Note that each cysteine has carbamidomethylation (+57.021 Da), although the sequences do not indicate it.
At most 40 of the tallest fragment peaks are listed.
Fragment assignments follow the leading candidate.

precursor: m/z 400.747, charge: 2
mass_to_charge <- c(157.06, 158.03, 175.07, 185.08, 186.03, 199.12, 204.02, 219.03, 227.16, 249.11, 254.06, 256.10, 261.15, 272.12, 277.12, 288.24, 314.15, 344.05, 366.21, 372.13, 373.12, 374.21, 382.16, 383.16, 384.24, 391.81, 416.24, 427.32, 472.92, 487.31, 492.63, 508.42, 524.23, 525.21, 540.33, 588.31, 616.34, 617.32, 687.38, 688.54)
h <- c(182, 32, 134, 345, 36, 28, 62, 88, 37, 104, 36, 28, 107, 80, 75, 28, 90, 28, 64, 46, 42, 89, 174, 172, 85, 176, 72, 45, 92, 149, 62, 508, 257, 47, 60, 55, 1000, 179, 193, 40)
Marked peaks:
204.02	y2 +GK
261.15	y3 +G
374.21	y4 +L
487.31	y5 +L
616.34	y6 +E
687.38	y7 +A
185.08	b2 +LA
314.15	b3 +E
427.32	b4 +L
540.33	b5 +L
157.06	a2
391.81	parent-H2O++
617.32	y6 isotope
688.54	y7 isotope
Top hit: LAELLGGK (99%)
Modifications: none
Explained intensity: 53%
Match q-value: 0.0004
From protein: Phosphoglycerate kinase (pgk, Q1D8J0)
Species: Myxococcus xanthus
Precursor neutral mass: 799.479 Da
Residues whose order the peaks leave open: G7-K8

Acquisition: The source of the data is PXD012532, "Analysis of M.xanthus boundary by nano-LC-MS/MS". The sample analysed here came from Myxococcus xanthus DK 1622. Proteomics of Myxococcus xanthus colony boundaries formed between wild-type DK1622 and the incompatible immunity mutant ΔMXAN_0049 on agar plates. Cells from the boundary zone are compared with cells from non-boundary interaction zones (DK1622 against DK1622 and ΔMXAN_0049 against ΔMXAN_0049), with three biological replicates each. Sample details: strain: DK1622; material: colony cells from interaction zone; medium: CTT agar (1.5%); pairing: wild type with wild type (non-boundary); genotype: wild type. Protease for the digest: trypsin. Fragment spectra were generated by CID and measured on LTQ Orbitrap Velos. Low-resolution MS/MS; allow 0.5 m/z on fragment masses.